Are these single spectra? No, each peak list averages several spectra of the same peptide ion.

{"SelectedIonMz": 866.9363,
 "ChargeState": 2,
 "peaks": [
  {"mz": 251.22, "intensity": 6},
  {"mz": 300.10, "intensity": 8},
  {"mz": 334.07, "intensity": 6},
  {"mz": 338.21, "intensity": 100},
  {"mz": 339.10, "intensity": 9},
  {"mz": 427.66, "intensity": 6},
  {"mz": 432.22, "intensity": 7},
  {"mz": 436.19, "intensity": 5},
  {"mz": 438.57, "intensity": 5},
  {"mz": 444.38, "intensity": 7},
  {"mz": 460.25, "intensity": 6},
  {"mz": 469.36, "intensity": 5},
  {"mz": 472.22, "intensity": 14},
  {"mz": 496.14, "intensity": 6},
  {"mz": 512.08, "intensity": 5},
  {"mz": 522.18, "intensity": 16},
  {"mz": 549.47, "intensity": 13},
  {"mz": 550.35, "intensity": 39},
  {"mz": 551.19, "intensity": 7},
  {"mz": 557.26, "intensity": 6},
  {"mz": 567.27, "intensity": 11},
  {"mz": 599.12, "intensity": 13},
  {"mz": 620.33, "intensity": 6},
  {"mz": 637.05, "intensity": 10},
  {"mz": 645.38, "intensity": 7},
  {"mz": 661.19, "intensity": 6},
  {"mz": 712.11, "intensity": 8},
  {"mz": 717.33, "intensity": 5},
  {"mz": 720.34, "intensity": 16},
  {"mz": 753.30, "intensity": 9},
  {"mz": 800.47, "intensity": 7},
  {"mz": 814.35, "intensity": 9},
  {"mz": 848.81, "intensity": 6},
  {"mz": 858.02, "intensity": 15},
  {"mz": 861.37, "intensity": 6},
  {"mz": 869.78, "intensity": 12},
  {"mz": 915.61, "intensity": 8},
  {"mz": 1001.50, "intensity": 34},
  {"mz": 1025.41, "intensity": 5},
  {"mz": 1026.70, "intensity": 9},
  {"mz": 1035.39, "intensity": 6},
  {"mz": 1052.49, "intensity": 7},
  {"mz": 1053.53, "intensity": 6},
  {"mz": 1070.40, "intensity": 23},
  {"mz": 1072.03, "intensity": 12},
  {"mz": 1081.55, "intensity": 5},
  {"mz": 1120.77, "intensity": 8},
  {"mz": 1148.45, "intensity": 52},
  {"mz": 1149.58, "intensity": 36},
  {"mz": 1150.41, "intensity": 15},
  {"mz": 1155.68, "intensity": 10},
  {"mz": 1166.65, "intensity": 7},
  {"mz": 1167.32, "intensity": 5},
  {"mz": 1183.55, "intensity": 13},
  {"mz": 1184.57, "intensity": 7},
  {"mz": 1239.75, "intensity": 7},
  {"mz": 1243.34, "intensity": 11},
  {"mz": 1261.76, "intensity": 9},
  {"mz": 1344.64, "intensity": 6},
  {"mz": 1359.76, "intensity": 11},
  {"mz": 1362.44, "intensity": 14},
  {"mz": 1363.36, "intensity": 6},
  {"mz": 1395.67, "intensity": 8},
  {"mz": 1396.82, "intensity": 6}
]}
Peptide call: EGLATLFSNHIPDYR (very strong)
Mods: none
Theoretical neutral mass: 1731.8580 Da
Share of listed intensity explained: 62%
Backbone bonds with an ion: 9 of 14
From protein: Probable hydrolase YcaC (ycaC, P21367)
Taxon: Escherichia coli
Stretches of unproven order: E1-L3, S8-N9, P12-D13, Y14-R15
Explained peaks: 300.10 b3, 338.21 y2, 436.19 y3-NH3, 444.38 a5, 472.22 b5, 550.35 y4, 551.19 y4 M+1, 557.26 a6, 567.27 b6-H2O, 645.38 y5-H2O, 717.33 y12²⁺, 800.47 y6, 858.02 p-H2O²⁺, 915.61 b9-H2O, 1001.50 y8, 1052.49 b10-H2O, 1070.40 b10, 1148.45 y9, 1149.58 y9 M+1, 1155.68 a11, 1166.65 b11-NH3, 1183.55 b11, 1184.57 b11 M+1, 1261.76 y10, 1344.64 y11-H2O, 1362.44 y11, 1363.36 y11 M+1, 1395.67 b13, 1396.82 b13 M+1

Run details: Sampled organism(s): Escherichia coli. The experiment used HCD for fragmentation. Fragments were measured at unit resolution, so match them within 0.5 m/z.